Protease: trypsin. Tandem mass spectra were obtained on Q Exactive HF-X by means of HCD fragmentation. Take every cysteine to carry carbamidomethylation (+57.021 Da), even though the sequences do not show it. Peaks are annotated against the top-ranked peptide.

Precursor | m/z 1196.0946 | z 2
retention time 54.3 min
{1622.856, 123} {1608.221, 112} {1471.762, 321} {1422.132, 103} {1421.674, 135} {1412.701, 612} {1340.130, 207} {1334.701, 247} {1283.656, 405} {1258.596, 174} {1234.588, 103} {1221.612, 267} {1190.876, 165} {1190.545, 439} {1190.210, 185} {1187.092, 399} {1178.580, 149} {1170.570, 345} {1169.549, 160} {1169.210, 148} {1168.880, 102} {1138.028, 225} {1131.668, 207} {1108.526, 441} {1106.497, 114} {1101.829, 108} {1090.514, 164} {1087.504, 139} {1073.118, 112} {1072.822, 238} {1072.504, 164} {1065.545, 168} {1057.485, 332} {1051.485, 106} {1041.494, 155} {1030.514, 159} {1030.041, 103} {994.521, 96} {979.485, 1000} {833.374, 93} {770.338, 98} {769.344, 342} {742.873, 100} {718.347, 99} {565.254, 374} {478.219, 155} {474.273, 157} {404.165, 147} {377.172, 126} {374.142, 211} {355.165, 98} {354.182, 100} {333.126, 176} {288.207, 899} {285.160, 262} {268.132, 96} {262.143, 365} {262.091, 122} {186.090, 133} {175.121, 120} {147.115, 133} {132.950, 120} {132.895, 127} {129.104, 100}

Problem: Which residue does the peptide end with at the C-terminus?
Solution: Lysine, i.e. K.

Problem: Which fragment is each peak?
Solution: y1 147.12, y2 262.14, y3 377.17, y4 478.22, y5 565.25, y7 769.34, y9 979.49, y10 1108.53, y11 1221.61, y12 1334.70, y13 1471.76, y18++ 994.52, y19++ 1030.04, y20++ 1065.55, b2 262.09, b3 333.13, b4 404.17, b10 1057.49, b11 1170.57, b12 1283.66, b13 1412.70, y1-H2O 129.10, y10-H2O 1090.51, parent-H2O++ 1187.09

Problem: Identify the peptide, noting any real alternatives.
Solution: TCAATNSTLHLIEPLGFSTDDK (confident)